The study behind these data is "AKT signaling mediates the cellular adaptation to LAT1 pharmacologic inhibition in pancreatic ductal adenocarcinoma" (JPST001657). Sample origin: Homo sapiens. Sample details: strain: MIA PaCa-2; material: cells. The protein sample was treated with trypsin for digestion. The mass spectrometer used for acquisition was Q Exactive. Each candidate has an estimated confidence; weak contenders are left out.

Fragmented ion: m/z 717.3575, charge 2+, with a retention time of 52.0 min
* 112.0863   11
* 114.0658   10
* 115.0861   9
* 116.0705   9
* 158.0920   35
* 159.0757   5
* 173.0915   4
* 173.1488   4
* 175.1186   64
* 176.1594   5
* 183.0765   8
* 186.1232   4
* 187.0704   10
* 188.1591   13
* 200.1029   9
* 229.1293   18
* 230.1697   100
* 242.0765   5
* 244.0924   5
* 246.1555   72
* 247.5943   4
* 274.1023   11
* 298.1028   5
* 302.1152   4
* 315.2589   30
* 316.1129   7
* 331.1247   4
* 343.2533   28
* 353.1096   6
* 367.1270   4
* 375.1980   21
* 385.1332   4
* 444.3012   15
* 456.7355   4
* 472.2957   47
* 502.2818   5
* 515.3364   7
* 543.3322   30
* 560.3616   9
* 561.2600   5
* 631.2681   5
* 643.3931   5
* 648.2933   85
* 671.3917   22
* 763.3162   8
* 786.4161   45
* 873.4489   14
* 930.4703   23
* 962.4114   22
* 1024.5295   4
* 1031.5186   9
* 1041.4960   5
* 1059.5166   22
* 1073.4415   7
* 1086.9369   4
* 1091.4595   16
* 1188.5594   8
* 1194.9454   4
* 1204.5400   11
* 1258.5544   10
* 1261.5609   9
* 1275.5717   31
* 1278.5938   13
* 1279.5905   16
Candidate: [+229.1629]-LEAQDSGEEAR
Confidence: 99%
Mods: a TMT 6/10/11-plex tag on the N-terminus
Elemental formula: C55[13C]4H97N16[15N]O24
Precursor error: +0.5 ppm
Share of listed intensity explained: 79%
Bonds covered: 10 of 10
Measured neutral mass: 1432.700 Da
Order taken from the database: none
Marked peaks:
ion	m/z
imm(R-NH3)	112.09
y(1)-NH3	158.09
int. GE-CO	159.08
y(1)	175.12
int. GE	187.07
int. AQ	200.10
y(2)-NH3	229.13
tag ion	230.17
int. QD	244.09
y(2)	246.16
int. SGE	274.10
int. GEE-H2O	298.10
a(1)	315.26
int. GEE	316.11
int. QDS	331.12
b(1)	343.25
y(3)	375.20
a(2)	444.30
b(2)	472.30
a(3)	515.34
b(3)	543.33
y(5)	561.26
y(6)-NH3	631.27
a(4)	643.39
y(6)	648.29
b(4)	671.39
y(7)	763.32
b(5)	786.42
b(6)	873.45
b(7)	930.47
y(9)	962.41
a(8)	1031.52
b(8)-H2O	1041.50
b(8)	1059.52
y(10)-H2O	1073.44
y(10)	1091.46
b(9)	1188.56